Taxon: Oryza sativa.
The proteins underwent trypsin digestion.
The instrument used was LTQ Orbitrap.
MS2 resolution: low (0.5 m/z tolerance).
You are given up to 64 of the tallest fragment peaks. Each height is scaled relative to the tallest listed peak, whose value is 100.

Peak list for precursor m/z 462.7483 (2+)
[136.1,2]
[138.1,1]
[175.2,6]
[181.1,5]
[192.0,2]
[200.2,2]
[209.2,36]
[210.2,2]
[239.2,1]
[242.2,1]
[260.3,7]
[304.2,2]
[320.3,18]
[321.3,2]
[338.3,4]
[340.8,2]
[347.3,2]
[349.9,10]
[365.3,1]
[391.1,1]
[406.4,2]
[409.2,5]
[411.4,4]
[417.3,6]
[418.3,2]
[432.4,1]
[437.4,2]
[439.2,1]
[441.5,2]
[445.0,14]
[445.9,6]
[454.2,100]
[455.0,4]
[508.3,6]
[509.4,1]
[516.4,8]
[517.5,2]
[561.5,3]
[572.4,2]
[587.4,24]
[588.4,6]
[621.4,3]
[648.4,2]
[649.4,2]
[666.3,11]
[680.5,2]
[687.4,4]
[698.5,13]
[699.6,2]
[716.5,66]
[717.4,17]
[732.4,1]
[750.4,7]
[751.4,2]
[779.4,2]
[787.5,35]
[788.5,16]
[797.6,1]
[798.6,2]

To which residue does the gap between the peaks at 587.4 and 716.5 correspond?
Difference 129.1, in line with glutamate (E) (residue mass 129.0).

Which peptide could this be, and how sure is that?
1) HAEAVLER	very high

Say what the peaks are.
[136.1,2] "n/a"
[138.1,1] "n/a"
[175.2,6] "y1"
[181.1,5] "a2"
[192.0,2] "n/a"
[200.2,2] "n/a"
[209.2,36] "b2"
[210.2,2] "n/a"
[239.2,1] "n/a"
[242.2,1] "n/a"
[260.3,7] "n/a"
[304.2,2] "n/a"
[320.3,18] "b3-H2O"
[321.3,2] "n/a"
[338.3,4] "b3"
[340.8,2] "n/a"
[347.3,2] "n/a"
[349.9,10] "y6-H2O++"
[365.3,1] "n/a"
[391.1,1] "n/a"
[406.4,2] "n/a"
[409.2,5] "b4"
[411.4,4] "n/a"
[417.3,6] "y3"
[418.3,2] "y3 isotope"
[432.4,1] "n/a"
[437.4,2] "n/a"
[439.2,1] "n/a"
[441.5,2] "n/a"
[445.0,14] "n/a"
[445.9,6] "n/a"
[454.2,100] "prec-H2O++"
[455.0,4] "n/a"
[508.3,6] "b5"
[509.4,1] "b5 isotope"
[516.4,8] "y4"
[517.5,2] "y4 isotope"
[561.5,3] "n/a"
[572.4,2] "n/a"
[587.4,24] "y5"
[588.4,6] "y5 isotope"
[621.4,3] "b6"
[648.4,2] "n/a"
[649.4,2] "n/a"
[666.3,11] "n/a"
[680.5,2] "n/a"
[687.4,4] "n/a"
[698.5,13] "y6-H2O"
[699.6,2] "y6-H2O isotope"
[716.5,66] "y6"
[717.4,17] "y6 isotope"
[732.4,1] "n/a"
[750.4,7] "b7"
[751.4,2] "b7 isotope"
[779.4,2] "n/a"
[787.5,35] "y7"
[788.5,16] "y7 isotope"
[797.6,1] "n/a"
[798.6,2] "n/a"

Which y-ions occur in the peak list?
y1, y3, y4, y5, y6 and y7.

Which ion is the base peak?
The peak at m/z 454.2 is assigned to prec-H2O++, which represents the whole peptide after loss of water.

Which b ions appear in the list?
b2, b3, b4, b5, b6 and b7.